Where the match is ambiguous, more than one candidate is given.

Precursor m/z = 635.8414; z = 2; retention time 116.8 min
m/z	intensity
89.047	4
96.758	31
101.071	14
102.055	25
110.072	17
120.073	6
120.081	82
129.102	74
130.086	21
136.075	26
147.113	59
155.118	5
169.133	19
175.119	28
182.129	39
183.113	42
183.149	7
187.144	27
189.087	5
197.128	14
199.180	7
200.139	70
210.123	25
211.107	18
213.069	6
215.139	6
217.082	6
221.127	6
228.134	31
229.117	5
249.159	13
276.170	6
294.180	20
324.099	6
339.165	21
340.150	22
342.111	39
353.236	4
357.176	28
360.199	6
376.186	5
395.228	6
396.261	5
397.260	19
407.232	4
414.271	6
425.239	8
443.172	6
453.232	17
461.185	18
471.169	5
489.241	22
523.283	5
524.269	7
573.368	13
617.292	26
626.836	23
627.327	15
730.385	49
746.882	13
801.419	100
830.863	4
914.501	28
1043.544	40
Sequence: QVEIALQENAR
Certainty: firm, 99%
Other contenders: nothing close
Modifications: none | Formula: C53H91N17O19 | Monoisotopic mass: 1269.6677 Da | Precursor mass error: +0.4 ppm | Intensity explained: 45% | From protein: Argininosuccinate synthase (TRIADDRAFT_21771, B3RNC9) | Protein positions: 103-113 | Neutral mass: 1269.668 Da | Residues whose order the peaks leave open: Q1-V2, L6-Q7, N9-A10
Peaks accounted for:
mz,ion
101.071,a1
102.055,imm E
175.119,y1
200.139,a2
210.123,b2-H2O
211.107,b2-NH3
228.134,b2
229.117,internal VE
339.165,b3-H2O
340.150,b3-NH3
357.176,b3
360.199,y3
453.232,b4-NH3
489.241,y4
523.283,b5-H2O
524.269,b5-NH3
626.836,prec-H2O++
627.327,prec-NH3++
730.385,y6
801.419,y7
914.501,y8
1043.544,y9

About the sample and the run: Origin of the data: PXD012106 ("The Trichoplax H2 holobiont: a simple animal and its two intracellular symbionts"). The sample was prepared from Trichoplax sp. H2. The sample was digested using trypsin. The fragmentation method was HCD, and the measurements were made on Q Exactive.